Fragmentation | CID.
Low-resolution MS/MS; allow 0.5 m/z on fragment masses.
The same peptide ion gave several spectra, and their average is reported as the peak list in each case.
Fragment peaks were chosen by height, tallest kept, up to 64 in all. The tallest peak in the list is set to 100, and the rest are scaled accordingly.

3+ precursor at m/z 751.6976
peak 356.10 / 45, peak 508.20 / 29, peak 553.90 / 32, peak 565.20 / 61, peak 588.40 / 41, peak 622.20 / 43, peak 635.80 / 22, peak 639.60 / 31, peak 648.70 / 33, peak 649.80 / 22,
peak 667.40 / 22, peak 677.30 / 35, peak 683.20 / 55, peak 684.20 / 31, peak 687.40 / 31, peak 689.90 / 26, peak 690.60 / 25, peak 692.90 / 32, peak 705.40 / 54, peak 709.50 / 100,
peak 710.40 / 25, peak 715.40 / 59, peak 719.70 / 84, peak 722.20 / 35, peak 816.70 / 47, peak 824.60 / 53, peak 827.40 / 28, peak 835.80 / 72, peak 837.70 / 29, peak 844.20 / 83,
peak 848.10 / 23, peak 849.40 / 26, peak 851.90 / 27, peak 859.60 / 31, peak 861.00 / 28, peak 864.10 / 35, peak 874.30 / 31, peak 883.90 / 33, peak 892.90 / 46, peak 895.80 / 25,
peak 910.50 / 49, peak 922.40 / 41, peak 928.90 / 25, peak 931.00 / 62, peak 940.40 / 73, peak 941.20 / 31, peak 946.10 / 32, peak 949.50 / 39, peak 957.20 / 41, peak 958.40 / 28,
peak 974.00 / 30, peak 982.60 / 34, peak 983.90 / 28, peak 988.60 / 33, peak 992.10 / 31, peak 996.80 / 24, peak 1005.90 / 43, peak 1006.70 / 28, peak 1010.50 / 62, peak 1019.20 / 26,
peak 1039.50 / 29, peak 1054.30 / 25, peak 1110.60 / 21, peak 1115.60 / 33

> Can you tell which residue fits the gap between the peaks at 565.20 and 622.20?
For a gap of 57.00, the match is glycine (G), with residue mass 57.02.

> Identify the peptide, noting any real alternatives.
NQLIDFLLGTQDADSGGFADR (very strong)

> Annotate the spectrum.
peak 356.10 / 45 [b3], peak 508.20 / 29 [y4], peak 553.90 / 32 [unassigned], peak 565.20 / 61 [y5], peak 588.40 / 41 [unassigned], peak 622.20 / 43 [y6], peak 635.80 / 22 [unassigned], peak 639.60 / 31 [unassigned], peak 648.70 / 33 [y13++], peak 649.80 / 22 [unassigned],
peak 667.40 / 22 [unassigned], peak 677.30 / 35 [unassigned], peak 683.20 / 55 [unassigned], peak 684.20 / 31 [unassigned], peak 687.40 / 31 [unassigned], peak 689.90 / 26 [unassigned], peak 690.60 / 25 [unassigned], peak 692.90 / 32 [unassigned], peak 705.40 / 54 [y14++], peak 709.50 / 100 [y7],
peak 710.40 / 25 [y7 isotope], peak 715.40 / 59 [b13++], peak 719.70 / 84 [unassigned], peak 722.20 / 35 [unassigned], peak 816.70 / 47 [b15++], peak 824.60 / 53 [unassigned], peak 827.40 / 28 [b7-NH3], peak 835.80 / 72 [y16++ or b16-H2O++], peak 837.70 / 29 [unassigned], peak 844.20 / 83 [unassigned],
peak 848.10 / 23 [unassigned], peak 849.40 / 26 [unassigned], peak 851.90 / 27 [unassigned], peak 859.60 / 31 [unassigned], peak 861.00 / 28 [unassigned], peak 864.10 / 35 [unassigned], peak 874.30 / 31 [unassigned], peak 883.90 / 33 [unassigned], peak 892.90 / 46 [y17++], peak 895.80 / 25 [unassigned],
peak 910.50 / 49 [unassigned], peak 922.40 / 41 [unassigned], peak 928.90 / 25 [unassigned], peak 931.00 / 62 [unassigned], peak 940.40 / 73 [unassigned], peak 941.20 / 31 [unassigned], peak 946.10 / 32 [unassigned], peak 949.50 / 39 [y18++], peak 957.20 / 41 [unassigned], peak 958.40 / 28 [unassigned],
peak 974.00 / 30 [unassigned], peak 982.60 / 34 [b19++], peak 983.90 / 28 [unassigned], peak 988.60 / 33 [unassigned], peak 992.10 / 31 [unassigned], peak 996.80 / 24 [unassigned], peak 1005.90 / 43 [y19++], peak 1006.70 / 28 [unassigned], peak 1010.50 / 62 [y10], peak 1019.20 / 26 [unassigned],
peak 1039.50 / 29 [unassigned], peak 1054.30 / 25 [unassigned], peak 1110.60 / 21 [unassigned], peak 1115.60 / 33 [b10]

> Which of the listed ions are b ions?
b3, b10, b13, b15 and b19.